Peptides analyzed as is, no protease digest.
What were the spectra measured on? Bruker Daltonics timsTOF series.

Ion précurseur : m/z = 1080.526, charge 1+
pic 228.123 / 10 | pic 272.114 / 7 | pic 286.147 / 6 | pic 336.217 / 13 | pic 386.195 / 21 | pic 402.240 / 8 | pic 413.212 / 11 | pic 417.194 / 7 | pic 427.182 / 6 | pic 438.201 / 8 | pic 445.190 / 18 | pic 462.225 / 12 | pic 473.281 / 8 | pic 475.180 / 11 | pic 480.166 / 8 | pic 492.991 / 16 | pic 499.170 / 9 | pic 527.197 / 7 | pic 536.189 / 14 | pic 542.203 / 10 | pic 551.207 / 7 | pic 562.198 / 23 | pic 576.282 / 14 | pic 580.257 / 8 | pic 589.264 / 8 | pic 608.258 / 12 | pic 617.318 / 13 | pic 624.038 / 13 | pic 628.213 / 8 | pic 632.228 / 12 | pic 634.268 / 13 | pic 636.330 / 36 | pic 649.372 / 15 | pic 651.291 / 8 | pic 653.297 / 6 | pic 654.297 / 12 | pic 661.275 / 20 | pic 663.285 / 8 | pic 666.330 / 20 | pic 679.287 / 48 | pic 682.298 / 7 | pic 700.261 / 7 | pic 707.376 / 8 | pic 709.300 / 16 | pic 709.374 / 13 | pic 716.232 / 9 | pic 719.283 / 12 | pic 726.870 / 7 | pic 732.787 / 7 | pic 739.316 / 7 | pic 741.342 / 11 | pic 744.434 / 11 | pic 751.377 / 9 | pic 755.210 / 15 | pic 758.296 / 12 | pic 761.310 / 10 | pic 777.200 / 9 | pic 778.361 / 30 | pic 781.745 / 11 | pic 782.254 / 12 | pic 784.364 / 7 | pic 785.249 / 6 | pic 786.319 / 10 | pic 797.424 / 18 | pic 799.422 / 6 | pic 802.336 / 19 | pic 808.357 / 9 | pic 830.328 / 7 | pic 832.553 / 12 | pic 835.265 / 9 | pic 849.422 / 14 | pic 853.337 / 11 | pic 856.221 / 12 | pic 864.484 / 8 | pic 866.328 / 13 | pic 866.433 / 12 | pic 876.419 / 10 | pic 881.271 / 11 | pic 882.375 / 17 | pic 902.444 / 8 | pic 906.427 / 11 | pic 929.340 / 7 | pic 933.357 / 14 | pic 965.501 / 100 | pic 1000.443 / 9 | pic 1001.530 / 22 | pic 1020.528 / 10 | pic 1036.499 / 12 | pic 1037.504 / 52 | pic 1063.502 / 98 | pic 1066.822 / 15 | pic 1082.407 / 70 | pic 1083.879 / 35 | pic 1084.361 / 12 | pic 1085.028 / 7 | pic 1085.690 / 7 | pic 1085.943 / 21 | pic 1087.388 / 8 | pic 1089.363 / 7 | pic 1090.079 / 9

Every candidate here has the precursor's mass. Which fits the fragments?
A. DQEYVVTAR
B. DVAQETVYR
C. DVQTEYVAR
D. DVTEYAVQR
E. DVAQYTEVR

Answer: D
Series b and y, matched ions: 3 for A, 4 for B, 3 for C, 10 for D and 4 for E.

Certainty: 99%
Identified fragments: 402.240 [y_3] | 473.281 [y_4] | 636.330 [y_5] | 866.433 [y_7] | 965.501 [y_8] | 445.190 [b_4] | 608.258 [b_5] | 679.287 [b_6] | 778.361 [b_7] | 906.427 [b_8] | 849.422 [y_7-NH3] | 427.182 [b_4-H2O] | 661.275 [b_6-H2O] | 417.194 [a_4] | 580.257 [a_5] | 651.291 [a_6] | 1063.502 [precursor-NH3]